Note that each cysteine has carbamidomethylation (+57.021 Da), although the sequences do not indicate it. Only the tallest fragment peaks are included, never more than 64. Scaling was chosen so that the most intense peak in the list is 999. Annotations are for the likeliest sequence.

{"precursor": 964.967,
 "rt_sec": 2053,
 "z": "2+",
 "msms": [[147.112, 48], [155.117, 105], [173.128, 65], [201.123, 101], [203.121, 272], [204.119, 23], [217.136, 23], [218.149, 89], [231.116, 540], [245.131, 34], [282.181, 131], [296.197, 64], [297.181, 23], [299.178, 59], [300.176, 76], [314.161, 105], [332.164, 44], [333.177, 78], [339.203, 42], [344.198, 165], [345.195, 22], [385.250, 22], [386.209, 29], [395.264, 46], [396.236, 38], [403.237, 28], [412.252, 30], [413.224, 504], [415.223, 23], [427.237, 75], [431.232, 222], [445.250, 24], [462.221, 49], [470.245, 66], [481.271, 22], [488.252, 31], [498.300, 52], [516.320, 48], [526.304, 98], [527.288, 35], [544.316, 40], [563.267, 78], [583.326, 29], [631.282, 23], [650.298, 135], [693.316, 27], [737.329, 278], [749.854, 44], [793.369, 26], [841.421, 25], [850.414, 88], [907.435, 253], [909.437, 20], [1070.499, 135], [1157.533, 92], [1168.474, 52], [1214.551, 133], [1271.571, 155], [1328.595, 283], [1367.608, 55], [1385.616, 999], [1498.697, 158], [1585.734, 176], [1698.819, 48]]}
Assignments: y1 at 147.11; y2-NH3 at 201.12; a2 at 203.12; int(ML-CO) at 217.14; y2 at 218.15; b2 at 231.12; int(ML) at 245.13; int(MLS) at 332.16; y3 at 333.18; b3 at 344.20; a4 at 403.24; b4-H2O at 413.22; b4 at 431.23; int(MLSI) at 445.25; y4 at 462.22; a5 at 516.32; b5-H2O at 526.30; b5 at 544.32; y5 at 563.27; b6-H2O at 583.33; y6 at 650.30; y15++ at 693.32; y7 at 737.33; y16++ at 749.85; y17++ at 793.37; b10-H2O at 841.42; y8 at 850.41; y9 at 907.44; y10 at 1070.50; y11 at 1157.53; y12 at 1214.55; y13 at 1271.57; y14 at 1328.60; y15-H2O at 1367.61; y15 at 1385.62; y16 at 1498.70; y17 at 1585.73; y18 at 1698.82
Proposed sequence: VMLSIGGGGSYGLSSTEDAK - firm, 99%
Chemical formula: C81H133N21O31S | Theoretical neutral mass: 1927.9197 Da | Matched intensity: 81% | Order not fixed by the main ion series: V1-M2

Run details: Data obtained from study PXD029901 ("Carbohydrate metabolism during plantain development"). Material from Musa AAB Group was analysed. Recorded for this sample: material: fruit pulp; extract: phenol extraction, ammonium acetate precipitation, tryptic digest. The proteins were cleaved with trypsin. These spectra were measured on Q Exactive.